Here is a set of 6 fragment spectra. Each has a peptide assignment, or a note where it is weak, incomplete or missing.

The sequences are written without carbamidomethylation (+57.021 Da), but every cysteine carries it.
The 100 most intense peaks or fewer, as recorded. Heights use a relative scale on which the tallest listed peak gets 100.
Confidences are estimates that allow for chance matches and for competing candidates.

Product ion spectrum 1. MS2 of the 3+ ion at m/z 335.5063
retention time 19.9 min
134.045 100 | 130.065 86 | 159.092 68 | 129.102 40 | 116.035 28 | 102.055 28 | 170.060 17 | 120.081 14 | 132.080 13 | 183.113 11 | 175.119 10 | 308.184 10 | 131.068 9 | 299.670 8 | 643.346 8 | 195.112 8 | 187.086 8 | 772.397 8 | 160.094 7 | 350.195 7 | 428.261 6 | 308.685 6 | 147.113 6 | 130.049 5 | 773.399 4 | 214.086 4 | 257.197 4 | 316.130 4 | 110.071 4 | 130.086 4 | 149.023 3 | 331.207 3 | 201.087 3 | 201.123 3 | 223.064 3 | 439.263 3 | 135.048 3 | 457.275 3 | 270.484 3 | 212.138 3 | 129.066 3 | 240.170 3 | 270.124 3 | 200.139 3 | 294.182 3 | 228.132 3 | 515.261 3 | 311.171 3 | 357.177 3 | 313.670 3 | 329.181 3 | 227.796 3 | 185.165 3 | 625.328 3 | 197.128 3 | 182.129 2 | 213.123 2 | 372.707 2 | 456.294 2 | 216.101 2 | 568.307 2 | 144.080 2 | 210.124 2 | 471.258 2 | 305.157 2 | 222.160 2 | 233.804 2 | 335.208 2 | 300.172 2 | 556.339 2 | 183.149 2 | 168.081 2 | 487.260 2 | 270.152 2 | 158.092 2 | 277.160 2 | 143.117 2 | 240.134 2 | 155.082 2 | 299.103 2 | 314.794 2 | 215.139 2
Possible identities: {"KKDDEVDR": "65%"}
Annotation: 175.119 y1 +R | 195.112 y3 2+ +VD | 257.197 b2 +KK | 129.102 b2 2+ | 487.260 b4 +DD | 158.092 y1-NH3 | 240.170 b2-NH3 | 102.055 Imm-E

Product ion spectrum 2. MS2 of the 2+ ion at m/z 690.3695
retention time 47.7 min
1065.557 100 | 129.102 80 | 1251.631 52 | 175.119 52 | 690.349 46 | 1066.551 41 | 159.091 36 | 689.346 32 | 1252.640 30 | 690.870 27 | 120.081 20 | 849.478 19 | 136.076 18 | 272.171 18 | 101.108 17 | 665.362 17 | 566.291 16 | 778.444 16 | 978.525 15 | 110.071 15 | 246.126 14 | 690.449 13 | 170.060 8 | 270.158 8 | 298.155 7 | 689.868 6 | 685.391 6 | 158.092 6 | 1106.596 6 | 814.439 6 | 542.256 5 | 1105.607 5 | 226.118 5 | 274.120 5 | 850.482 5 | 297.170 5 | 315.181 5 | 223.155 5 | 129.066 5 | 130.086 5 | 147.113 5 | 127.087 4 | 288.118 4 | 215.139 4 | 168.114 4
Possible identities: {"KWSEALVLYDR": "99%"}
PTMs: none
Molecular formula: C64H98N16O18
Annotation: 175.119 y1 +R | 566.291 y4 +LYD | 665.362 y5 +V | 778.444 y6 +L | 849.478 y7 +A | 978.525 y8 +E | 1065.557 y9 +S | 1251.631 y10 +W | 315.181 b2 +KW | 814.439 b7 | 158.092 y1-NH3 | 297.170 b2-H2O | 298.155 b2-NH3 | 101.108 a1 | 274.120 int. WS | 288.118 int. SEA | 136.076 Imm-Y | 159.091 Imm-W | 850.482 y7 M+1 | 1066.551 y9 M+1 | 1252.640 y10 M+1

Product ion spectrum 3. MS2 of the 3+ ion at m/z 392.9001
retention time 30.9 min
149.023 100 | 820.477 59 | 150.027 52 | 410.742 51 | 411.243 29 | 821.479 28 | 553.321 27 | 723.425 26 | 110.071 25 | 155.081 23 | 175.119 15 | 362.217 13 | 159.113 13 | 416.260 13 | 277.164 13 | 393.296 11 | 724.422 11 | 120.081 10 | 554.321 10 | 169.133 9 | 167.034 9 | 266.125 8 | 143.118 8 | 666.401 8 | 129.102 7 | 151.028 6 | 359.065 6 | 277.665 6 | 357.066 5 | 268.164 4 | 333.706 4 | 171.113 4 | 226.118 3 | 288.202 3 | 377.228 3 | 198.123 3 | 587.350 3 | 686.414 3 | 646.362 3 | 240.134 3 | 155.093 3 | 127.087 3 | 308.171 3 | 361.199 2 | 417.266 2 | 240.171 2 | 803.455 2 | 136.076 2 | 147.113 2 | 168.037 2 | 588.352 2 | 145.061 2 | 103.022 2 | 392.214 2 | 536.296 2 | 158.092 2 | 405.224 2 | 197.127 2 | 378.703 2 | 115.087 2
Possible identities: {"IGSVPGIHQLR": "99%"}
PTMs: none
Molecular formula: C52H89N17O14
Annotation: 175.119 y1 +R | 288.202 y2 +L | 416.260 y3 +Q | 553.321 y4 +H | 277.164 y4 2+ | 666.401 y5 +I | 333.706 y5 2+ | 723.425 y6 +G | 362.217 y6 2+ | 820.477 y7 +P | 410.742 y7 2+ | 171.113 b2 +IG | 158.092 y1-NH3 | 536.296 y4-NH3 | 803.455 y7-NH3 | 240.134 b3-H2O | 143.118 a2 | 127.087 int. PG-CO | 145.061 int. GS | 155.081 int. PG | 169.133 int. VP-CO | 197.127 int. VP | 266.125 int. HQ | 268.164 int. PGI | 308.171 int. GIH | 405.224 int. PGIH | 646.362 int. PGIHQL | 110.071 Imm-H | 277.665 y4 2+ M+1 | 411.243 y7 2+ M+1 | 417.266 y3 M+1 | 554.321 y4 M+1 | 724.422 y6 M+1 | 821.479 y7 M+1

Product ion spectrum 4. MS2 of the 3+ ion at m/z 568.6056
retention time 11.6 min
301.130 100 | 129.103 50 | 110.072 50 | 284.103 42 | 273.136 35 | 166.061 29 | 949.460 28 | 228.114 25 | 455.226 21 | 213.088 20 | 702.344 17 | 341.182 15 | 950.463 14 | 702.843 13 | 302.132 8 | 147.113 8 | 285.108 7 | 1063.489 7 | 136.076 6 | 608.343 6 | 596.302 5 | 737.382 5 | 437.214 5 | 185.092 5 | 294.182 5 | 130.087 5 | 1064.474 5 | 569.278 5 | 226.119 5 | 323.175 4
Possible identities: {"YHPDKNPDEGEKFK": "99%"}
PTMs: none
Molecular formula: C76H110N20O25
Annotation: 147.113 y1 +K | 294.182 y2 +F | 608.343 y5 +GEK | 737.382 y6 +E | 949.460 y8 +PD | 1063.489 y9 +N | 596.302 y10 2+ +K | 702.344 y12 2+ +PD | 301.130 b2 +YH | 129.103 y1-H2O | 130.087 y1-NH3 | 273.136 a2 | 185.092 int. PD-CO | 213.088 int. PD | 341.182 int. PDK | 455.226 int. PDKN | 110.072 Imm-H | 136.076 Imm-Y | 302.132 b2 M+1 | 702.843 y12 2+ M+1 | 950.463 y8 M+1

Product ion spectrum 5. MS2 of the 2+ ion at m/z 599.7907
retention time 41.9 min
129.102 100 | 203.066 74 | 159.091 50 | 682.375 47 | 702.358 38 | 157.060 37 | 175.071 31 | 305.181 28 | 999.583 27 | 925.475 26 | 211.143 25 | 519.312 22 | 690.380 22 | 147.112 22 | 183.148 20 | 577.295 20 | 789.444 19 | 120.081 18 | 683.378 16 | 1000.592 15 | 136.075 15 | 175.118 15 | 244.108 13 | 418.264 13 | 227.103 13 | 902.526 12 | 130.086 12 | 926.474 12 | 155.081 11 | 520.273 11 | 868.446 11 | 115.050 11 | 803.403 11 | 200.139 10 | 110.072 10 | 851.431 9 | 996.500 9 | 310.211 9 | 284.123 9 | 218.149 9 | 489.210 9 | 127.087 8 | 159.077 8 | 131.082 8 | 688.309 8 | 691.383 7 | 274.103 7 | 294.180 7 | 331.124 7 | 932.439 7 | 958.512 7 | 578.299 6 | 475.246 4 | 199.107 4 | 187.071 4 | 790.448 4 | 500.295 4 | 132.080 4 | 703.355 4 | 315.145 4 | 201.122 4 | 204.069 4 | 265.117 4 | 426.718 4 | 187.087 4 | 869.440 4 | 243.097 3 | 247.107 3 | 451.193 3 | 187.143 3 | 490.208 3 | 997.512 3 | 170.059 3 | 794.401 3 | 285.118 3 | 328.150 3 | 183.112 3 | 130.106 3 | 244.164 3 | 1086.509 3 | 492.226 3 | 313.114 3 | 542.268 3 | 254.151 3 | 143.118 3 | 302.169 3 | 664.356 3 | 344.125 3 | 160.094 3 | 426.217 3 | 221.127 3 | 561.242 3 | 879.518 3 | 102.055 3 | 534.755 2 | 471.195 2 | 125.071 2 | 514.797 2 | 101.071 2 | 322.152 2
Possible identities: {"SDAGWYTLSAK": "99%"}
PTMs: none
Molecular formula: C54H79N13O18
Annotation: 147.112 y1 +K | 218.149 y2 +A | 305.181 y3 +S | 418.264 y4 +L | 519.312 y5 +T | 682.375 y6 +Y | 868.446 y7 +W | 925.475 y8 +G | 203.066 b2 +SD | 274.103 b3 +A | 331.124 b4 +G | 129.102 y1-H2O | 130.086 y1-NH3 | 200.139 y2-H2O | 201.122 y2-NH3 | 851.431 y7-NH3 | 426.217 y7-NH3 2+ | 313.114 b4-H2O | 175.071 a2 | 302.169 int. TLS | 315.145 int. AGW | 451.193 int. WYT | 136.075 Imm-Y | 159.091 Imm-W | 130.106 y1-H2O M+1 | 160.094 Imm-W M+1 | 204.069 b2 M+1 | 683.378 y6 M+1 | 926.474 y8 M+1

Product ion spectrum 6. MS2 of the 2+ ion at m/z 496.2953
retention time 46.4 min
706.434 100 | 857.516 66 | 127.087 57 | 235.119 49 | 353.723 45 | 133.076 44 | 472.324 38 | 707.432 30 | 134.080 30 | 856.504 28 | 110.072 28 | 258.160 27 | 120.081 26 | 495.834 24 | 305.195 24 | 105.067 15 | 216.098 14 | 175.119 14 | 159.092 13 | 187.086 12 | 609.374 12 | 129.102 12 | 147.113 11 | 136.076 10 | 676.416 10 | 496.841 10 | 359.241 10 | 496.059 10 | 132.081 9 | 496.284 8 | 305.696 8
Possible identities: {"VWPHLALR": "99%"}
PTMs: none
Molecular formula: C48H74N14O9
Annotation: 175.119 y1 +R | 359.241 y3 +AL | 472.324 y4 +L | 305.195 y5 2+ +H | 706.434 y6 +P | 353.723 y6 2+ | 258.160 a2 | 235.119 int. PH | 110.072 Imm-H | 159.092 Imm-W | 305.696 y5 2+ M+1 | 707.432 y6 M+1

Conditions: Sample organism: Homo sapiens. Conditions of this sample: strain: HepG2; material: cells; genotype: FLAG-tagged Fam20C overexpression; extract: anti-FLAG immunoprecipitation, in-gel digest. Digestion was done with trypsin. The spectra come from Q Exactive, and fragmentation was by HCD.